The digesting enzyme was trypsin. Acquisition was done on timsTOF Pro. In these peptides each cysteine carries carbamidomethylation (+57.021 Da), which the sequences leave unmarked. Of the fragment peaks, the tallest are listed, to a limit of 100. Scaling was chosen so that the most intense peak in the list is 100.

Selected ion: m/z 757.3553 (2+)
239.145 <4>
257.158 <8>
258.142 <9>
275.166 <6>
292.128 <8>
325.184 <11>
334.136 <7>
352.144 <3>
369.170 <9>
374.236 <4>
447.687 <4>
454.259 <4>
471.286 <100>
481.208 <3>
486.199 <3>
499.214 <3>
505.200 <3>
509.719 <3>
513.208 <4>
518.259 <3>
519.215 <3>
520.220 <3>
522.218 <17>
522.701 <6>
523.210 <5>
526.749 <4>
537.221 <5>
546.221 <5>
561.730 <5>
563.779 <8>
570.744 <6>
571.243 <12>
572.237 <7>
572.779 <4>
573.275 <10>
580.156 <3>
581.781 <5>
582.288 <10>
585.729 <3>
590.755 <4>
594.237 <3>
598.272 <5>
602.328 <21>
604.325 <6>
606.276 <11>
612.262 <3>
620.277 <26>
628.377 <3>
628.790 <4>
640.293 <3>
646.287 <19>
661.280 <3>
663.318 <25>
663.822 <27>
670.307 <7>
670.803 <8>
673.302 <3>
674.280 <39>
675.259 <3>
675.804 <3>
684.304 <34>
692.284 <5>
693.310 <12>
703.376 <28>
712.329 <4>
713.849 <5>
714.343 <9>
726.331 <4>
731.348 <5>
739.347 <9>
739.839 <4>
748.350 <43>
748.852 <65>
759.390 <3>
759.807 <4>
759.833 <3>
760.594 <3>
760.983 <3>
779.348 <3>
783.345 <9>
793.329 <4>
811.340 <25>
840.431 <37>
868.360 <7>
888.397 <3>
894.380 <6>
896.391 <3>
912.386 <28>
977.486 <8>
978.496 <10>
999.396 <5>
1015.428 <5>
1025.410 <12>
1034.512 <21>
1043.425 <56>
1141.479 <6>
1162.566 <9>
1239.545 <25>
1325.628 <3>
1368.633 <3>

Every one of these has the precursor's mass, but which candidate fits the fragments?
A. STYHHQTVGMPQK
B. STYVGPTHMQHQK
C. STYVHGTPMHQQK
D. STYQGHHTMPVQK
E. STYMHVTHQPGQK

D, which is STYQGHHTMPVQK.

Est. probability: 99%
Peak identities:
275.166	y2 +QK
374.236	y3 +V
471.286	y4 +P
602.328	y5 +M
703.376	y6 +T
840.431	y7 +H
977.486	y8 +H
1034.512	y9 +G
1162.566	y10 +Q
581.781	y10 2+
1325.628	y11 +Y
663.318	y11 2+
713.849	y12 2+ +T
352.144	b3 +STY
537.221	b5 +QG
674.280	b6 +H
811.340	b7 +H
912.386	b8 +T
1043.425	b9 +M
522.218	b9 2+
570.744	b10 2+ +P
1239.545	b11 +V
620.277	b11 2+
684.304	b12 2+ +Q
257.158	y2-H2O
258.142	y2-NH3
454.259	y4-NH3
572.779	y10-H2O 2+
573.275	y10-NH3 2+
334.136	b3-H2O
519.215	b5-H2O
793.329	b7-H2O
894.380	b8-H2O
447.687	b8-H2O 2+
1025.410	b9-H2O
513.208	b9-H2O 2+
561.730	b10-H2O 2+
646.287	a6
783.345	a7
1015.428	a9
748.350	parent-H2O 2+
748.852	parent-NH3 2+
292.128	YQ internal
325.184	PVQ internal
663.822	y11 2+ iso1